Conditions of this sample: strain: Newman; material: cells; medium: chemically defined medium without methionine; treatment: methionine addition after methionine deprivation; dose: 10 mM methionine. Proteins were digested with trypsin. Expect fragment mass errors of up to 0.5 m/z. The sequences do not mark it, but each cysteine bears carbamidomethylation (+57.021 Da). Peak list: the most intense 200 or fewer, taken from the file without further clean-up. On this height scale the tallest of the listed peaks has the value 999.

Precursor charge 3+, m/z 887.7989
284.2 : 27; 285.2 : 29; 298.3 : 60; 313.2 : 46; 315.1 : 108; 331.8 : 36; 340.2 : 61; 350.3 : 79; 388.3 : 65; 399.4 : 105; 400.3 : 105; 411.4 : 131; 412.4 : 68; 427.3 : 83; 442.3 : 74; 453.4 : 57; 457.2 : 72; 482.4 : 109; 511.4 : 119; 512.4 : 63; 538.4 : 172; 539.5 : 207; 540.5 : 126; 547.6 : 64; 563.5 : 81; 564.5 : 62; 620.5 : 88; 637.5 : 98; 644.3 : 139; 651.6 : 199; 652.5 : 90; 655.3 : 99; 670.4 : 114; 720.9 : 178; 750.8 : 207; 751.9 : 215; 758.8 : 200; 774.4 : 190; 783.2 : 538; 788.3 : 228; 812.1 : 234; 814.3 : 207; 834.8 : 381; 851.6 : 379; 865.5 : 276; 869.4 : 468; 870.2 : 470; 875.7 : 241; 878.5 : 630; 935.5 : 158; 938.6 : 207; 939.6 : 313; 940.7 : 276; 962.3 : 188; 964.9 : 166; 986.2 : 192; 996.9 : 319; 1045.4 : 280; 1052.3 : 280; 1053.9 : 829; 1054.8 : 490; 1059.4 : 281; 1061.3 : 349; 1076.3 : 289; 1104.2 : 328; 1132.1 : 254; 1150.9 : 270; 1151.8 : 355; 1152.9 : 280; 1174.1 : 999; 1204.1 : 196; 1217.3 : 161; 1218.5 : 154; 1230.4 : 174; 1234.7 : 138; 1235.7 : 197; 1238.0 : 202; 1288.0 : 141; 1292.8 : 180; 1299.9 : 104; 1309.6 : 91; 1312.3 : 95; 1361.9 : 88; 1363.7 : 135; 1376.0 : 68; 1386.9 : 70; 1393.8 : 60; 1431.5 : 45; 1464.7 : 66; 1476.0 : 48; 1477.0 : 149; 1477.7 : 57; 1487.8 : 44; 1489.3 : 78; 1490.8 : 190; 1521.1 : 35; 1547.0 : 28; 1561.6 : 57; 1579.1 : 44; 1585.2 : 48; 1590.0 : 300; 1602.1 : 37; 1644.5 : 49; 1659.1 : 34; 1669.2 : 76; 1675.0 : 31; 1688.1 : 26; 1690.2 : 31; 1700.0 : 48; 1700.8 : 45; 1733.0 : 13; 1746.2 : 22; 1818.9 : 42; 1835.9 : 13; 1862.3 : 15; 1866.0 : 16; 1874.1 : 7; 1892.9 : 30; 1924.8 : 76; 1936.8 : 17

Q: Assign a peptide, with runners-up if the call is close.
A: LLDIVDK[Label:13C(6)15N(2)]STPMMEAFK[Label:13C(6)15N(2)]EADNVLR[Label:13C(6)15N(4)] (prob. 0.99)

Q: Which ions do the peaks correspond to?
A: y2 at 298.3, a4 at 427.3, y4 at 511.4, y11(2+) at 655.3, y12(2+) at 720.9, y20(3+) at 774.4, y14(2+) at 834.8, y8 at 962.3, y17(2+) at 996.9, b19(2+) at 1076.3, y19(2+) at 1104.2, y20-18(2+) at 1151.8, y11 at 1309.6, b13-17 at 1464.7, b15 at 1700.0, b15+i at 1700.8, b16 at 1835.9

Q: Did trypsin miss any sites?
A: Missed sites: 0.

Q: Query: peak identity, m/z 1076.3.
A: m/z 1076.3 = b19(2+); the first 19 residues (LLDIVDKSTPMMEAFKEAD), charge 2+.